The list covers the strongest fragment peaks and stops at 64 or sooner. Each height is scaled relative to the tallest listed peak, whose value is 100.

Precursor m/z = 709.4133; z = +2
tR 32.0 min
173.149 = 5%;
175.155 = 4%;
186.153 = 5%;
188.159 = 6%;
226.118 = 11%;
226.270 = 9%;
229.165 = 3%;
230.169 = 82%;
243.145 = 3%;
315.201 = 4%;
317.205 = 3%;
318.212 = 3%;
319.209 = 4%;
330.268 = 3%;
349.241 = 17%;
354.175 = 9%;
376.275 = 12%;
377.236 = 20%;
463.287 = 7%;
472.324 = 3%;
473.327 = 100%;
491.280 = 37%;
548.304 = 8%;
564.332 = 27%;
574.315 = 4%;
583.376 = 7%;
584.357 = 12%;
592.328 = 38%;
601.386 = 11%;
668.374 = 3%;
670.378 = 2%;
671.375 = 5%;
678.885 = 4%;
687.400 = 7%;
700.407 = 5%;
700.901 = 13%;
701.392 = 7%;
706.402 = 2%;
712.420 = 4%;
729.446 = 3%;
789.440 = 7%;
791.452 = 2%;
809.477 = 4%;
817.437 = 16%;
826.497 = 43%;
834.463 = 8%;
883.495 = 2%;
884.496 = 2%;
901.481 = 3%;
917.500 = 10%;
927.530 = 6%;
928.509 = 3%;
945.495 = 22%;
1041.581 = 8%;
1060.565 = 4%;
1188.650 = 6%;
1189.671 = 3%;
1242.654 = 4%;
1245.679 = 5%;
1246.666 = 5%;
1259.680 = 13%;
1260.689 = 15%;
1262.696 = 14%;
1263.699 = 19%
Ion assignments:
  376.275 y1 +K(tmt)
  473.327 y2 +P
  601.386 y3 +Q
  729.446 y4 +Q
  826.497 y5 +P
  1041.581 y7 +NT
  377.236 b1 +(tmt)-F
  491.280 b2 +N
  592.328 b3 +T
  817.437 b5 +PQ
  945.495 b6 +Q
  583.376 y3-H2O
  584.357 y3-NH3
  712.420 y4-NH3
  809.477 y5-NH3
  574.315 b3-H2O
  671.375 b4-H2O
  349.241 a1
  463.287 a2
  564.332 a3
  789.440 a5
  917.500 a6
  700.407 parent-H2O^2
  700.901 parent-NH3^2
  226.118 internal PQ
  354.175 internal PQQ
  230.169 whole tag
Likeliest peptide: (tmt)-FNTPQQPK(tmt) - confident, 99%
PTMs: a TMT 6/10/11-plex tag on the N-terminus and a TMT 6/10/11-plex tag on K8 | Chemical formula: C59[13C]8H106N14[15N]2O17 | Mass error: -0.7 ppm | Backbone bonds with an ion: 7 of 7 | Protein match: Obg-like ATPase 1 (OLA1, Q9NTK5) | Position in protein: 387-394 | Order not shown by the fragments: none

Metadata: Source species: Homo sapiens. Conditions of this sample: strain: SaOS-2; material: osteosarcoma cells; tmt mix: MST4 overexpression and empty vector control, three replicates each. Proteolysis was carried out with trypsin. MS instrument: Orbitrap Fusion | fragmentation: HCD.